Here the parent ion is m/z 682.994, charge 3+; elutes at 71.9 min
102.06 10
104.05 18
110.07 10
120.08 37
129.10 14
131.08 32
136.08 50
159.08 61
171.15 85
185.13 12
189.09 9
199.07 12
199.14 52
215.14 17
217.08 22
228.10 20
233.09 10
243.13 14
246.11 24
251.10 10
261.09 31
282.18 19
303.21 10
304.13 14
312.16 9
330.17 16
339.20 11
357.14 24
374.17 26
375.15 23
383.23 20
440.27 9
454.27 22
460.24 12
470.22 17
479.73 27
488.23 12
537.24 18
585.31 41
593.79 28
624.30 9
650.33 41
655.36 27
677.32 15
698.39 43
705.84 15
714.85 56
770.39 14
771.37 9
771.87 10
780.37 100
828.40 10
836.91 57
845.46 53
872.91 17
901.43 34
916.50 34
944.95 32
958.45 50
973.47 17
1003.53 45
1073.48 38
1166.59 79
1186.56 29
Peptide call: TGSELMEILDGMDQSHRK (prob. 99%)
PTMs: none
Chemical formula: C83H139N25O31S2
Theoretical neutral mass: 2045.9510 Da
Backbone bonds with an ion: 15 of 17
Taxon: Homo sapiens
Stretches of unproven order: Q14-S15, R17-K18
Marked peaks: [(780.37, "y(13)²⁺"), (159.08, "b(2)"), (836.91, "y(14)²⁺"), (714.85, "y(12)²⁺"), (958.45, "y(8)"), (650.33, "y(11)²⁺"), (1073.48, "y(9)"), (901.43, "y(7)"), (131.08, "a(2)"), (944.95, "y(16)²⁺"), (261.09, "internal ME"), (1186.56, "y(10)"), (593.79, "y(10)²⁺"), (479.73, "y(8)²⁺"), (655.36, "y(5)"), (374.17, "internal ELM"), (246.11, "b(3)"), (357.14, "b(4)-H2O"), (375.15, "b(4)"), (217.08, "internal SE"), (228.10, "b(3)-H2O"), (104.05, "imm. M"), (537.24, "y(9)²⁺"), (973.47, "y(17)²⁺"), (215.14, "internal EL-CO"), (470.22, "b(5)-H2O"), (330.17, "internal SEL"), (705.84, "y(12)-H2O²⁺"), (677.32, "p-NH3³⁺"), (129.10, "y(1)-H2O"), (770.39, "y(6)"), (243.13, "internal EL"), (199.07, "internal SE-H2O"), (488.23, "b(5)"), (460.24, "a(5)"), (110.07, "imm. H"), (828.40, "y(14)-NH3²⁺"), (102.06, "imm. E"), (303.21, "y(2)"), (312.16, "internal SEL-H2O"), (189.09, "internal SE-CO"), (440.27, "y(3)")]

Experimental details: This one is from Homo sapiens. Sample conditions: extract: whole proteome; method: triplex SILAC (light/medium/heavy), basic reversed-phase fractionation, Q Exactive; silac mix: light DMSO, medium lenalidomide 1 uM, heavy lenalidomide 10 uM; fraction: 07. Proteins were subjected to digestion with trypsin. Fragmentation was done with HCD.